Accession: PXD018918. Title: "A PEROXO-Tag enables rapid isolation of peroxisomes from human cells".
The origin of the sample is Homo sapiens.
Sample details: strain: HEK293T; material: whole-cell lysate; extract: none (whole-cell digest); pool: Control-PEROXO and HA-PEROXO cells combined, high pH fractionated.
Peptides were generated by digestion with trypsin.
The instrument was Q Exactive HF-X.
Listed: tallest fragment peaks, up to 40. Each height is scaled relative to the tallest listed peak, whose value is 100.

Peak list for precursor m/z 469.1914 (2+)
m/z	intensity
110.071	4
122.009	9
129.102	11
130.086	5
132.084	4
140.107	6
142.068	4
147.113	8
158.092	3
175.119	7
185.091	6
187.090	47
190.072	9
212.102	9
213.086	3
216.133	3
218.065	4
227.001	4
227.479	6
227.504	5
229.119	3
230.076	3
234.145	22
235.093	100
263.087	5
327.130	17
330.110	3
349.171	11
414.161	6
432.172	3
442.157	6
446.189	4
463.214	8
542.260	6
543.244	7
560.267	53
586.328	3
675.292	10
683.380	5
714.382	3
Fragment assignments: {"147.113": "y1+ +K", "234.145": "y2+ +S", "349.171": "y3+ +D", "463.214": "y4+ +N", "560.267": "y5+ +P", "675.292": "y6+ +D", "263.087": "b2+ +C[+45.9877]I", "129.102": "y1-H2O+", "130.086": "y1-NH3+", "216.133": "y2-H2O+", "446.189": "y4-NH3+", "542.260": "y5-H2O+", "543.244": "y5-NH3+", "122.009": "a1+", "235.093": "a2+", "185.091": "DP-CO internal", "212.102": "PN internal", "213.086": "DP internal", "229.119": "ID internal", "230.076": "ND internal", "327.130": "DPN internal", "414.161": "PNDS internal", "442.157": "DPND internal"}
Top hit: C[+45.9877]IDPNDSK
Conf.: confident
Could also be: none found
Modified residues: methylthio (MMTS) blocking on C1
Calculated mass: 936.3681 Da
Precursor error: +0.2 ppm
Intensity explained: 72%
Backbone bonds with an ion: 6 of 7
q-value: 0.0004
Specificity: one end was not made by the enzyme